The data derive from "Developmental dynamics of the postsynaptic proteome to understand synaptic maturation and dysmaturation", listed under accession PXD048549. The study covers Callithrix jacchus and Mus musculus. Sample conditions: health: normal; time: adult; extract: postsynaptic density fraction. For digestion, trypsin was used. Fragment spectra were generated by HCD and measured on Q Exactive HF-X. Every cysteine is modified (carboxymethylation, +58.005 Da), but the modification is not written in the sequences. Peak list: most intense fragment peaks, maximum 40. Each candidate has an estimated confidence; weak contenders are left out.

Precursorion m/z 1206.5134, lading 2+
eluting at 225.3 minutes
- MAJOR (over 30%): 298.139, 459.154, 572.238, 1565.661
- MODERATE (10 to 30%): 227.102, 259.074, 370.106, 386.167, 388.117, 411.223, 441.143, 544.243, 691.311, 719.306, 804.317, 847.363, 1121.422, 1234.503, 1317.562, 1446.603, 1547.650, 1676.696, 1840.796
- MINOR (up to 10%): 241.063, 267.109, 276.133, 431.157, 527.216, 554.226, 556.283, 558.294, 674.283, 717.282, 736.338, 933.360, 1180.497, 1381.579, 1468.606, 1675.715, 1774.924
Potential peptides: {"CPEALFQPSFLGMESCGIHET": "99%"}
Modified residues: only the fixed ones; Molecular formula: C104H154N24O36S3; Calculated monoisotopic mass: 2411.0120 Da; Precursor error: +0.1 ppm; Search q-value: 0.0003; Observed mass: 2411.012 Da; Termini: one end was not made by the enzyme
Annotation:
227.102 int(PE)
241.063 b2-H2O
259.074 b2
267.109 int(HE)
276.133 int(FQ)
298.139 int(PEA)
370.106 b3-H2O
386.167 y3
388.117 b3
411.223 int(PEAL)
431.157 a4
441.143 b4-H2O
459.154 b4
544.243 a5
554.226 b5-H2O
558.294 int(PEALF)
572.238 b5
691.311 a6
717.282 y6
719.306 b6
804.317 y7
847.363 b7
933.360 y8
1121.422 y10
1234.503 y11
1381.579 y12
1468.606 y13
1547.650 y14-H2O
1565.661 y14
1675.715 y15-H2O
1676.696 y15-NH3
1840.796 y16